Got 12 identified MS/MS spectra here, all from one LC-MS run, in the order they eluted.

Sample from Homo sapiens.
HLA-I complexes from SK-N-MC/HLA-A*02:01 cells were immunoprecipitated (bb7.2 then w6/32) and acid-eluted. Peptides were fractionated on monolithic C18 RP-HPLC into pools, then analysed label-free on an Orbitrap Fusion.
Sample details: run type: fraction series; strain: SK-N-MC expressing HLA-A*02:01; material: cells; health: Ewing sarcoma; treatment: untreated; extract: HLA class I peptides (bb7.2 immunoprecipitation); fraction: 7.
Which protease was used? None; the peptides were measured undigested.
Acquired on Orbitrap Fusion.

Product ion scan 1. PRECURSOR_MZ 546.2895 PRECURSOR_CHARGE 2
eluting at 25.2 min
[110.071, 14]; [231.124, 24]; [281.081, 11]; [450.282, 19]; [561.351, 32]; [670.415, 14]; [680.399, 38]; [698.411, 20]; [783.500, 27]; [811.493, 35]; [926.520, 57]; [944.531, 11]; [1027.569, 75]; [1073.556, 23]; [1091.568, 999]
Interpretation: RLYKHLDM(+15.99)
Confidence: fairly confident, 90%
Precursor mass error: +4.7 ppm
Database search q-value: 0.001
Species: Homo sapiens
Order not fixed by the main ion series: R1-K4
Annotated peaks: {"imm(H)": 110.071, "y2": 281.081, "b4": 561.351, "a5": 670.415, "b5-H2O": 680.399, "b5": 698.411, "a6": 783.500, "b6": 811.493, "b7": 926.520, "precursor": 1091.568}

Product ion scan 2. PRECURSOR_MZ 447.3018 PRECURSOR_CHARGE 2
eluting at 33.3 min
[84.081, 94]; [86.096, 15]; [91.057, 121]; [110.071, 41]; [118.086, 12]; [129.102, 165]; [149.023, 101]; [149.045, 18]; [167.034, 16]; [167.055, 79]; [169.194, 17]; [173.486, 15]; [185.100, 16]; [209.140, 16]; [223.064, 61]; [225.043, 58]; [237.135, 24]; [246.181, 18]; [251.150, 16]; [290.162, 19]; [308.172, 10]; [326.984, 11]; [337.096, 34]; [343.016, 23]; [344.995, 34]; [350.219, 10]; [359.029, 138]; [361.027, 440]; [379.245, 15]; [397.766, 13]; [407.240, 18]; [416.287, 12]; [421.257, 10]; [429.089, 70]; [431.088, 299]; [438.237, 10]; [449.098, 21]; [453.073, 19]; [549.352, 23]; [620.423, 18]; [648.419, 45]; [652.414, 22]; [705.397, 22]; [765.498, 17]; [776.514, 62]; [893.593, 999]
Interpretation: KLHVAVKV
Confidence: fairly confident, 90%
Precursor mass error: +3.6 ppm
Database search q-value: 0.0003
Order not fixed by the main ion series: none
Annotated peaks: {"imm(K-NH3)": 84.081, "imm(L/I)": 86.096, "imm(H)": 110.071, "y1": 118.086, "y2": 246.181, "b3": 379.245, "y4": 416.287, "b5": 549.352, "a6": 620.423, "b6": 648.419, "y6": 652.414, "y7": 765.498, "b7": 776.514, "precursor": 893.593}

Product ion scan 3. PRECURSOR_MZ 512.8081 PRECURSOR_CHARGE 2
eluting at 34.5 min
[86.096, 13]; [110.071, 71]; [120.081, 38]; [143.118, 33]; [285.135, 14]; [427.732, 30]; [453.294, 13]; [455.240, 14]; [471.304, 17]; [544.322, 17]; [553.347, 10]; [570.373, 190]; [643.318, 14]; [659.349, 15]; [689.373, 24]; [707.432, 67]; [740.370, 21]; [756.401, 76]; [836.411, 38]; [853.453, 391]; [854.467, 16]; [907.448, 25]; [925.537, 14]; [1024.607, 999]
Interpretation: GLFHPARKV
Confidence: fairly confident, 90%
Precursor mass error: +3.8 ppm
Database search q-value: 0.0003
Species: Homo sapiens
Order not fixed by the main ion series: G1-F3, P5-V9
Annotated peaks: {"imm(L/I)": 86.096, "imm(H)": 110.071, "imm(F)": 120.081, "a2": 143.118, "int PARK": 453.294, "b4": 455.240, "y5-NH3": 553.347, "y5": 570.373, "y6": 707.432, "precursor": 1024.607}

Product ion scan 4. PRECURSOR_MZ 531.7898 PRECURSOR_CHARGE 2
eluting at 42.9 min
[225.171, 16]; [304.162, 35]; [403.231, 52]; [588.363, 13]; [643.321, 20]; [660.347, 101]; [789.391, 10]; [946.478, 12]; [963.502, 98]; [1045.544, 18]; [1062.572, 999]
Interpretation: RIAGFDERV
Confidence: fairly confident, 90%
Precursor mass error: +3.1 ppm
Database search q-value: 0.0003
Species: Homo sapiens
Order not fixed by the main ion series: R1-D6, R8-V9
Annotated peaks: {"y3": 403.231, "b6-NH3": 643.321, "b6": 660.347, "b7": 789.391, "precursor": 1062.572}

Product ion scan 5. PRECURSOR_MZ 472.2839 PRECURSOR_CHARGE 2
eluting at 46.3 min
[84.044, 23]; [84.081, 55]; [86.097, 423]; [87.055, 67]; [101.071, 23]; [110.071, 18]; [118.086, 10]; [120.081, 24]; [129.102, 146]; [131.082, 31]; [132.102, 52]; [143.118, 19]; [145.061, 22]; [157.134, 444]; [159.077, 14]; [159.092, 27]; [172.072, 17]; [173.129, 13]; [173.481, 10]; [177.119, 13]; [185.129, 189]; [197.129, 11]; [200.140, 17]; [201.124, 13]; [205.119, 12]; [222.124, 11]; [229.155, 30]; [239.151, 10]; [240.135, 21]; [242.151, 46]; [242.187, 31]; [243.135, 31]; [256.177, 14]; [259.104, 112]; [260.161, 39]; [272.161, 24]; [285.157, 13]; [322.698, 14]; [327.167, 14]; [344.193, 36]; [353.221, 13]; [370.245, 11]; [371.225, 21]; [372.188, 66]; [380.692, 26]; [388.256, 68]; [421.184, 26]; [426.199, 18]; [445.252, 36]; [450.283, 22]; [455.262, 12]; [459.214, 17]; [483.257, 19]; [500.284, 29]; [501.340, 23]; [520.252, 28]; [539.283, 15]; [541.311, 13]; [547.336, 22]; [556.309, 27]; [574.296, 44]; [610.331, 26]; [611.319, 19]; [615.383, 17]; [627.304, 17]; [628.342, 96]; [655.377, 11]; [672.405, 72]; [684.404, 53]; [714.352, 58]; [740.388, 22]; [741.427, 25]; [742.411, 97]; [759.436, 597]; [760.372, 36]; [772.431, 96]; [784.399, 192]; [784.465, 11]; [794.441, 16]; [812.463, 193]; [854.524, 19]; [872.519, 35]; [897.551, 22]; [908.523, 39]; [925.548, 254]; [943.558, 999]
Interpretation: ALSGNLKQL
Confidence: confident, 99%
Precursor mass error: +3.6 ppm
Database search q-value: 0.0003
Species: Homo sapiens
Order not fixed by the main ion series: none
Annotated peaks: {"imm(Q-NH3)": 84.044, "imm(K-NH3)": 84.081, "imm(L/I)": 86.097, "imm(N)": 87.055, "imm(Q)": 101.071, "y1": 132.102, "int SG": 145.061, "a2": 157.134, "int GN": 172.072, "int LS-CO": 173.129, "b2": 185.129, "int LS": 201.124, "y2-H2O": 242.151, "int LK": 242.187, "y2-NH3": 243.135, "int SGN": 259.104, "y2": 260.161, "b3": 272.161, "int GNL": 285.157, "y3-H2O": 370.245, "int LSGN": 372.188, "y3": 388.256, "b5-NH3": 426.199, "y4": 501.340, "b6-NH3": 539.283, "b6": 556.309, "y5": 615.383, "y6-NH3": 655.377, "y6": 672.405, "b7": 684.404, "y7-H2O": 741.427, "y7-NH3": 742.411, "y7": 759.436, "a8": 784.465, "b8": 812.463, "y8": 872.519, "precursor": 943.558}

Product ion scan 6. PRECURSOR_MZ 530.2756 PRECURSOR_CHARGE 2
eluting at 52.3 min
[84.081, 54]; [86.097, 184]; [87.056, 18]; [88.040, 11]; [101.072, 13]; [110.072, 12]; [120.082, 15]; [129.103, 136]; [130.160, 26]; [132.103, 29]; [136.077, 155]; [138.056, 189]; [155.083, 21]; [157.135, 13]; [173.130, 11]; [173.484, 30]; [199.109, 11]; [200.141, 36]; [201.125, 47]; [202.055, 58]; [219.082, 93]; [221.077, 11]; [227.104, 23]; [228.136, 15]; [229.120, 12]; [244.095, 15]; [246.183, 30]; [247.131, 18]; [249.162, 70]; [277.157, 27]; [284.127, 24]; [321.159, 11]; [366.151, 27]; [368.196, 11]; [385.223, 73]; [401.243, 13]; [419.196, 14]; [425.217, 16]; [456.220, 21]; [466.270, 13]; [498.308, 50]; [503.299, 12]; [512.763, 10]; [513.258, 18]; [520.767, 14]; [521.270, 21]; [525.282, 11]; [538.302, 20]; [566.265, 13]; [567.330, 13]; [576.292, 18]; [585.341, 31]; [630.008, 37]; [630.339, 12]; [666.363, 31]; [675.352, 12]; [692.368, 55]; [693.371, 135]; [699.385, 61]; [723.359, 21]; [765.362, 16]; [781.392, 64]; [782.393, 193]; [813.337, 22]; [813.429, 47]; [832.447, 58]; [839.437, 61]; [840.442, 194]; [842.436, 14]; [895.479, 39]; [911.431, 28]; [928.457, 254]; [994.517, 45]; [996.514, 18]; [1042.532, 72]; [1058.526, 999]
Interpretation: RLDLSNNDI
Confidence: confident, 99%
Precursor mass error: +1.0 ppm
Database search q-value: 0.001
Species: Homo sapiens
Order not fixed by the main ion series: R1-D3
Annotated peaks: {"imm(L/I)": 86.097, "imm(N)": 87.056, "imm(D)": 88.040, "y1": 132.103, "y2-H2O": 229.120, "y2": 247.131, "b3-NH3": 368.196, "b3": 385.223, "b8-NH3++": 456.220, "b4": 498.308, "precursor-H2O++": 521.270, "b5-H2O": 567.330, "b5": 585.341, "b6": 699.385, "b7": 813.429, "b8-NH3": 911.431, "b8": 928.457}
Further peaks fit a co-eluting peptide: AM(+15.99)FPEGYKV, 2+, precursor 529.26. Ions: b2 219.082, y2 246.183, b3 366.151, y4 466.270, y6 692.368, y7 839.437

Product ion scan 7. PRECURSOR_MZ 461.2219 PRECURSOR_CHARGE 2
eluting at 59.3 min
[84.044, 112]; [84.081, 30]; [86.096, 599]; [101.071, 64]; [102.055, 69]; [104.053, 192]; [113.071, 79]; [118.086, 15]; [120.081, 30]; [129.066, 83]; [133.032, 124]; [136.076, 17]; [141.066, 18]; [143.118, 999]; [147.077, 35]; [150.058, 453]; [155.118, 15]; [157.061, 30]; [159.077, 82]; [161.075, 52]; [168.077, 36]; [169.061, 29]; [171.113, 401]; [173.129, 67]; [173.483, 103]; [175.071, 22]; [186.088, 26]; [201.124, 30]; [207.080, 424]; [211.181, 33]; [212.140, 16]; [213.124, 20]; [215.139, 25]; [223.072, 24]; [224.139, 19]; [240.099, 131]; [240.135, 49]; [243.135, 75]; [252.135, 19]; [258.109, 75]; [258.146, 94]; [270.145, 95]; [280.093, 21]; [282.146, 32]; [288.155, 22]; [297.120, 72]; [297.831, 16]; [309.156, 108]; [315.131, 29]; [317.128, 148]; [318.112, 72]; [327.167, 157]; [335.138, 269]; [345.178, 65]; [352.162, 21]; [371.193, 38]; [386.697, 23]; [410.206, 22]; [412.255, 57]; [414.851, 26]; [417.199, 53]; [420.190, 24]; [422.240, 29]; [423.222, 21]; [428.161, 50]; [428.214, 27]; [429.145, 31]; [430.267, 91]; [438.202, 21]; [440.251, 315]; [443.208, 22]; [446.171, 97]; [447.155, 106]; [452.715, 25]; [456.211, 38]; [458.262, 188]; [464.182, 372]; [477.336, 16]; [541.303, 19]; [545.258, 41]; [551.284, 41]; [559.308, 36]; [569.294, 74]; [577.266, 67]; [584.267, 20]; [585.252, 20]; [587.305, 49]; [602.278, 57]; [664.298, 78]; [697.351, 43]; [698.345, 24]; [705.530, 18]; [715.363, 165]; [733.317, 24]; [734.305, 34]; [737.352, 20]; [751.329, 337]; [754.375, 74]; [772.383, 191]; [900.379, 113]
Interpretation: GISSIEQGM
Confidence: confident, 99%
Precursor mass error: +2.1 ppm
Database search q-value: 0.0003
Species: Homo sapiens
Order not fixed by the main ion series: G1-I2
Annotated peaks: {"imm(E-H2O)": 84.044, "imm(L/I)": 86.096, "imm(Q)": 101.071, "imm(E)": 102.055, "imm(M)": 104.053, "a2": 143.118, "int SS-CO": 147.077, "y1": 150.058, "int SS-H2O": 157.061, "b2": 171.113, "int IS-CO": 173.129, "int SS": 175.071, "int QG": 186.088, "int IS": 201.124, "y2": 207.080, "int IE-CO": 215.139, "int EQ-H2O": 240.099, "b3-H2O": 240.135, "int IE": 243.135, "int EQ": 258.109, "b3": 258.146, "int ISS-H2O": 270.145, "int ISS": 288.155, "int EQG-H2O": 297.120, "int EQG": 315.131, "y3-H2O": 317.128, "y3-NH3": 318.112, "b4-H2O": 327.167, "y3": 335.138, "b4": 345.178, "int IEQ": 371.193, "int SSIE": 417.199, "int IEQG": 428.214, "a5": 430.267, "b5-H2O": 440.251, "y4-H2O": 446.171, "y4-NH3": 447.155, "b5": 458.262, "y4": 464.182, "a6": 559.308, "b6-H2O": 569.294, "y5": 577.266, "b6": 587.305, "y6": 664.298, "b7-H2O": 697.351, "b7": 715.363, "y7-H2O": 733.317, "y7-NH3": 734.305, "y7": 751.329, "b8-H2O": 754.375, "b8": 772.383}

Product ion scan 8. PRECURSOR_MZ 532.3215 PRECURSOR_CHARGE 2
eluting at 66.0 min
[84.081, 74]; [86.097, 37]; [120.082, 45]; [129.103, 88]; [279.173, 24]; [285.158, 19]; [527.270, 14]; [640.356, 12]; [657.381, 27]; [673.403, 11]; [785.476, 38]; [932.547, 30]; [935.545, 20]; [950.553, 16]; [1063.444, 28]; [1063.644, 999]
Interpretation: KMLGNIKFI
Confidence: confident, 99%
Precursor mass error: +2.3 ppm
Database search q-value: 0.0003
Species: Homo sapiens
Order not fixed by the main ion series: M2-I6
Annotated peaks: {"imm(K-NH3)": 84.081, "imm(L/I)": 86.097, "imm(F)": 120.082, "y2": 279.173, "b5-NH3": 527.270, "b6-NH3": 640.356, "b6": 657.381, "b7": 785.476, "b8": 932.547, "y8": 935.545, "precursor": 1063.644}

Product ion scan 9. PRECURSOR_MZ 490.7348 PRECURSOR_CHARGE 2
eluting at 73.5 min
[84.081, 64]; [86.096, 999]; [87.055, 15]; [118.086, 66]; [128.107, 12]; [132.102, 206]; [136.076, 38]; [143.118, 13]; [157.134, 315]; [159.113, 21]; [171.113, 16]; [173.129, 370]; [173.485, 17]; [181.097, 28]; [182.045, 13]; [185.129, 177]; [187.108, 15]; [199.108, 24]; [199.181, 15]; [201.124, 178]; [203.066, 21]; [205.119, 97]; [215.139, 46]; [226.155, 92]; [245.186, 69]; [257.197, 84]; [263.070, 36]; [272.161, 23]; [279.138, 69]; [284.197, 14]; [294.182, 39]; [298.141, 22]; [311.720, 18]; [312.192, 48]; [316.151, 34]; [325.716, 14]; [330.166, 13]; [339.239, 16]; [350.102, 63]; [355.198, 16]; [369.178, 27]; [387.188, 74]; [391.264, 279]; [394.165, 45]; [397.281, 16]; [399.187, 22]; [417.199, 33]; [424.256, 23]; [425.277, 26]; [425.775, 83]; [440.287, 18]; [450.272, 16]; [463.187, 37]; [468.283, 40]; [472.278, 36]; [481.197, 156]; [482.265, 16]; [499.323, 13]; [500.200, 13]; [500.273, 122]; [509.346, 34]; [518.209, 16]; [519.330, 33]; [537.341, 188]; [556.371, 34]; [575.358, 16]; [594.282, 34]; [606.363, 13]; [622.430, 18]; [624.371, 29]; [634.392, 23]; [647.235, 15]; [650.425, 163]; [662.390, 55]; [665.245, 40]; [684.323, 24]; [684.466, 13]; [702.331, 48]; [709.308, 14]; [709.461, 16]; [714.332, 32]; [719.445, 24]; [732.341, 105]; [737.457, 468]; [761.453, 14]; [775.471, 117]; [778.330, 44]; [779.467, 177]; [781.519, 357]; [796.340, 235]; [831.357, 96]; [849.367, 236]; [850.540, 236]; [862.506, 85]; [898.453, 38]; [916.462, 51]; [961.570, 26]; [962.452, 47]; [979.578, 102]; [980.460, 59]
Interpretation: ALSDISDM(+15.99)L
Confidence: confident, 99%
Precursor mass error: +1.9 ppm
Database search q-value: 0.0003
Species: Homo sapiens
Order not fixed by the main ion series: A1-L2
Annotated peaks: {"imm(L/I)": 86.096, "y1": 132.102, "a2": 157.134, "b2": 185.129, "y2-CH4SO": 215.139, "b3": 272.161, "y2": 279.138, "int LSD-H2O": 298.141, "int LSD": 316.151, "y3-CH4SO": 330.166, "int SDM(+15.99)": 350.102, "b4-H2O": 369.178, "b4": 387.188, "y3": 394.165, "y4-CH4SO": 417.199, "y4-H2O": 463.187, "a5": 472.278, "y4": 481.197, "b5-H2O": 482.265, "b5": 500.273, "y5": 594.282, "b7-H2O": 684.323, "b7": 702.331, "y6": 709.308, "y7-CH4SO": 732.341, "y7-H2O": 778.330, "y7": 796.340, "b8-H2O": 831.357, "b8": 849.367, "precursor": 980.460}
Further peaks fit a co-eluting peptide: SLYKGLLSV, 2+, precursor 490.30. Ions: y1 118.086, b2 201.124, y2 205.119, b6 662.390, b7 775.471, y7 779.467, b8 862.506

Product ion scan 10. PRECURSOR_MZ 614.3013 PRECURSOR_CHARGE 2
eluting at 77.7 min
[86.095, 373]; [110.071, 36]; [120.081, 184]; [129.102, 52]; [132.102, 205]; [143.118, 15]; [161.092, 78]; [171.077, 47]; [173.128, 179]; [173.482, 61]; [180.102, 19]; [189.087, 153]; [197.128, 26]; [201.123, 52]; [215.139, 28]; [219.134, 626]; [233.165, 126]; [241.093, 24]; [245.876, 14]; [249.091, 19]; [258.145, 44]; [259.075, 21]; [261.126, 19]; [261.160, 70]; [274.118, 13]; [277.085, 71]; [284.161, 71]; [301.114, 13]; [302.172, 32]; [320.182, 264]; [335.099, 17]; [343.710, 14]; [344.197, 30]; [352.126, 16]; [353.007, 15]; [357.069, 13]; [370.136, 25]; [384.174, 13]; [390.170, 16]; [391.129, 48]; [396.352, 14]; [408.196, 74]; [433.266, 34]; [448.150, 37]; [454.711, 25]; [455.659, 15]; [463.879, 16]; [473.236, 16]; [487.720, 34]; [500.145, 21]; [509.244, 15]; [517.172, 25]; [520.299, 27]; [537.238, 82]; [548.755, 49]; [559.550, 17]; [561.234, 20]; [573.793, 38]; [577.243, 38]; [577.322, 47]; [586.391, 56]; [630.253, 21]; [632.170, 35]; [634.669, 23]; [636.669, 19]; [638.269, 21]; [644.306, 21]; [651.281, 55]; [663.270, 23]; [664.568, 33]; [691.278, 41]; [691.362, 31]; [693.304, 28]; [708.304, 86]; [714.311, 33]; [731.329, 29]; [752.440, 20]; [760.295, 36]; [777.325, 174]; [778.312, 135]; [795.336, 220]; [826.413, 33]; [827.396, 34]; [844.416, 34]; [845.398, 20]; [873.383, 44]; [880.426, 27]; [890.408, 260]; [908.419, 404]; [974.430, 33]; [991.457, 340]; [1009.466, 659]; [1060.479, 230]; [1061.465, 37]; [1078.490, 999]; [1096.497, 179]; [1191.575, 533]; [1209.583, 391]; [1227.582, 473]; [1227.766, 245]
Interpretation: FLM(+15.99)ENGSITSI
Confidence: confident, 99%
Precursor mass error: +2.2 ppm
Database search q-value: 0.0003
Species: Homo sapiens
Order not fixed by the main ion series: F1-L2
Annotated peaks: {"imm(L/I)": 86.095, "imm(F)": 120.081, "y1": 132.102, "int TS-CO": 161.092, "int TS-H2O": 171.077, "int TS": 189.087, "int IT-H2O": 197.128, "y2-H2O": 201.123, "int IT": 215.139, "y2": 219.134, "a2": 233.165, "int M(+15.99)E-CO": 249.091, "int GSI": 258.145, "int M(+15.99)E-H2O": 259.075, "int LM(+15.99)": 261.126, "b2": 261.160, "int M(+15.99)E": 277.085, "int ENG": 301.114, "y3-H2O": 302.172, "y3": 320.182, "b3-CH4SO": 344.197, "int LM(+15.99)E": 390.170, "int M(+15.99)EN": 391.129, "b3": 408.196, "y4": 433.266, "int M(+15.99)ENG": 448.150, "a4": 509.244, "y5": 520.299, "b4": 537.238, "y6": 577.322, "b6-CH4SO": 644.306, "b5": 651.281, "b6-NH3": 691.278, "y7": 691.362, "b6": 708.304, "b7-H2O": 777.325, "b7-NH3": 778.312, "b7": 795.336, "b8-CH4SO": 844.416, "a8": 880.426, "b8-H2O": 890.408, "b8": 908.419, "b9-H2O": 991.457, "b9": 1009.466, "b10-H2O": 1078.490, "b10": 1096.497}

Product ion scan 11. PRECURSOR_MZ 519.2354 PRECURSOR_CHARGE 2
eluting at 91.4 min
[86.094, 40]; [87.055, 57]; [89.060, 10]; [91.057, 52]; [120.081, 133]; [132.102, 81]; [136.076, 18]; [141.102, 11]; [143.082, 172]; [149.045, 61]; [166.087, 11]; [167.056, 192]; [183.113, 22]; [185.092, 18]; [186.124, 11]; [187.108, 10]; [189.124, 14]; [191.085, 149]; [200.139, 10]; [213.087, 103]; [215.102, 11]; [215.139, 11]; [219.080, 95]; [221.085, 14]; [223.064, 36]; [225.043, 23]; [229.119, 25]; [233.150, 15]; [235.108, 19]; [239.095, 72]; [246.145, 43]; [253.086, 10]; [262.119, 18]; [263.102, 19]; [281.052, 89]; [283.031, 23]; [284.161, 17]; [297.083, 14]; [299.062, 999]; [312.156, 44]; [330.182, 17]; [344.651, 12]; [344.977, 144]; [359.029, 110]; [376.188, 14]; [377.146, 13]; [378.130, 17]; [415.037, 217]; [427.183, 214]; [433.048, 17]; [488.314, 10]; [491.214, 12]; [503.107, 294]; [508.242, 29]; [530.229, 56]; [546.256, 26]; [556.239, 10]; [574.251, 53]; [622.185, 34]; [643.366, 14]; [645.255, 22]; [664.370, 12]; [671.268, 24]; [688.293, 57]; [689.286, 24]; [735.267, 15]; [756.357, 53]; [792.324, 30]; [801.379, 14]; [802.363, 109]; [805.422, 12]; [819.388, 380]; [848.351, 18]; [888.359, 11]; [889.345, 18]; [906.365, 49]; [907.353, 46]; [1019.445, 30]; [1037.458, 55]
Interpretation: SMPDVDFNL
Confidence: confident, 99%
Precursor mass error: +2.6 ppm
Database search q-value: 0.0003
Species: Homo sapiens
Order not fixed by the main ion series: S1-M2, P3-V5
Annotated peaks: {"imm(N)": 87.055, "imm(F)": 120.081, "y1": 132.102, "a2": 191.085, "b2": 219.080, "y2-NH3": 229.119, "y2": 246.145, "int PDV": 312.156, "y3-NH3": 376.188, "int DFN": 377.146, "int PDVD": 427.183, "y4-NH3": 491.214, "y4": 508.242, "b5": 530.229, "int PDVDF": 574.251, "b6": 645.255, "int PDVDFN": 688.293, "b7": 792.324, "y7-H2O": 801.379, "y7-NH3": 802.363, "y7": 819.388, "b8-H2O": 888.359, "b8-NH3": 889.345, "b8": 906.365, "precursor": 1037.458}

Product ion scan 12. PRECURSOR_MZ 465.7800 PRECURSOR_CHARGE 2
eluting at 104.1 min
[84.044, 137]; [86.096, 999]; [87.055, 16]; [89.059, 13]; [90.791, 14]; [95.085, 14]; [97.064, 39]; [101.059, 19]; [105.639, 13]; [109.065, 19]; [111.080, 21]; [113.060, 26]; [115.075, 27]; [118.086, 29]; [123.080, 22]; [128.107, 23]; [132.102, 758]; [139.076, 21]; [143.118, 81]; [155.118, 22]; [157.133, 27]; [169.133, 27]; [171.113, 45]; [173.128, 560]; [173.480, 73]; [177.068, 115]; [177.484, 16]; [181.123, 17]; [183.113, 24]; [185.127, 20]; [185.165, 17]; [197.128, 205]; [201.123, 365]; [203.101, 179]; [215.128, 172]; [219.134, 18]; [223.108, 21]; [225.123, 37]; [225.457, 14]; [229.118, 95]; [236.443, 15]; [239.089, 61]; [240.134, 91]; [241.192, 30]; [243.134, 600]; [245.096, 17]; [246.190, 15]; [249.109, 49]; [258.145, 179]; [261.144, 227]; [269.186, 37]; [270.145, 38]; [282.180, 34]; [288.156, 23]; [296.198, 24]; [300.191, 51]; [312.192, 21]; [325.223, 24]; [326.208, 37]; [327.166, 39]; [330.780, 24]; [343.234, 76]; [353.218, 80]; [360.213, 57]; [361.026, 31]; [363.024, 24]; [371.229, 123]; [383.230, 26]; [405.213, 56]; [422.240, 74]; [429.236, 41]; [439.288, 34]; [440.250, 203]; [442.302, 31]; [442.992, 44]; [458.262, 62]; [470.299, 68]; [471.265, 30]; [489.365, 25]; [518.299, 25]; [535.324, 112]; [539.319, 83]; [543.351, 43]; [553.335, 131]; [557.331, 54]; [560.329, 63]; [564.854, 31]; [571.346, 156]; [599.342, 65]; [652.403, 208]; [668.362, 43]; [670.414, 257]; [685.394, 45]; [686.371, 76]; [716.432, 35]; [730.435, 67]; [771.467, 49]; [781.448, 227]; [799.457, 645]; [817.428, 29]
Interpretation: SLGISLVEL
Confidence: confident, 99%
Precursor mass error: +2.3 ppm
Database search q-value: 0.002
Species: Homo sapiens
Order not fixed by the main ion series: S1-L2
Annotated peaks: {"imm(E-H2O)": 84.044, "imm(L/I)": 86.096, "y1": 132.102, "int LG-CO": 143.118, "int LG": 171.113, "a2": 173.128, "b2-H2O": 183.113, "b2": 201.123, "int VE": 229.118, "b3-H2O": 240.134, "y2-H2O": 243.134, "b3": 258.145, "y2": 261.144, "int SLV-H2O": 282.180, "int SLV": 300.191, "a4": 343.234, "b4-H2O": 353.218, "y3": 360.213, "b4": 371.229, "int SLVE": 429.236, "b5-H2O": 440.250, "b5": 458.262, "a6": 543.351, "b6-H2O": 553.335, "y5": 560.329, "b6": 571.346, "b7-H2O": 652.403, "b7": 670.414, "y7": 730.435, "a8": 771.467, "b8-H2O": 781.448, "b8": 799.457}